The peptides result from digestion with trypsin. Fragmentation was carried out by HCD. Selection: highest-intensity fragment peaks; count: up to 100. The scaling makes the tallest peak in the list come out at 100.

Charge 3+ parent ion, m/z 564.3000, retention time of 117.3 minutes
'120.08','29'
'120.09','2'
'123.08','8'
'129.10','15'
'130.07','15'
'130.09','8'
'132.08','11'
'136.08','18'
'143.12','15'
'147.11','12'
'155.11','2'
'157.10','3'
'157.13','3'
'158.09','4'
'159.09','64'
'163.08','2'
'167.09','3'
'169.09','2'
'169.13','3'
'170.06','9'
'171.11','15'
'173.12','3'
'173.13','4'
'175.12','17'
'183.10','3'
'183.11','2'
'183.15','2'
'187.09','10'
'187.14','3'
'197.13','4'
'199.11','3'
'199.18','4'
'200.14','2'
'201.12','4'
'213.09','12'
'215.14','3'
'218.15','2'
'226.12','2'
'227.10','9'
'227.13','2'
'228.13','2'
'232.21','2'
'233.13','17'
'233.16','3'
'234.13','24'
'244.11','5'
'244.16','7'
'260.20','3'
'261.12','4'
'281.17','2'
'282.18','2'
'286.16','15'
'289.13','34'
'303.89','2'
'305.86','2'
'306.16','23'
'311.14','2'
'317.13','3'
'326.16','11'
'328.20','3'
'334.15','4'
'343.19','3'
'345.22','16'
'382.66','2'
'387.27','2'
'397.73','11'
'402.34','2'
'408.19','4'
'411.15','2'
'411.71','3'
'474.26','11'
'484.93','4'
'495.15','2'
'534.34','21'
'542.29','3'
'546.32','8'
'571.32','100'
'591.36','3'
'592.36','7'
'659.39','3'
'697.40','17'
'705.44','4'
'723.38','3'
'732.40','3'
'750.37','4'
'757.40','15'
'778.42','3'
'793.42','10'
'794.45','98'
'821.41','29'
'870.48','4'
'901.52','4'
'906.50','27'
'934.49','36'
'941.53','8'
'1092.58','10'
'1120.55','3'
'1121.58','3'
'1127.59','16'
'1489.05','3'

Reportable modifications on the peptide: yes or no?
None to report.

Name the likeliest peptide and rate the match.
{"WRPYFALWPELGR": "99%"}

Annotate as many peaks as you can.
ion	m/z
y1 +R	175.12
y3 +LG	345.22
y3^2	173.12
y4 +E	474.26
y5 +P	571.32
y5^2	286.16
y6 +W	757.40
y7 +L	870.48
y8 +A	941.53
b2 +WR	343.19
b5 +PYF	750.37
b6 +A	821.41
b7 +L	934.49
y1-17	158.09
y3-17	328.20
b2-17	326.16
a6	793.42
a7	906.50
int. PYF	408.19
immonium F	120.08
immonium Y	136.08
immonium W	159.09

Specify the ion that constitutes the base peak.
For m/z 571.32, the assignment is y5: the last 5 residues (PELGR), charge 1+.

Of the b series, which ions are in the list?
b2, b5, b6 and b7.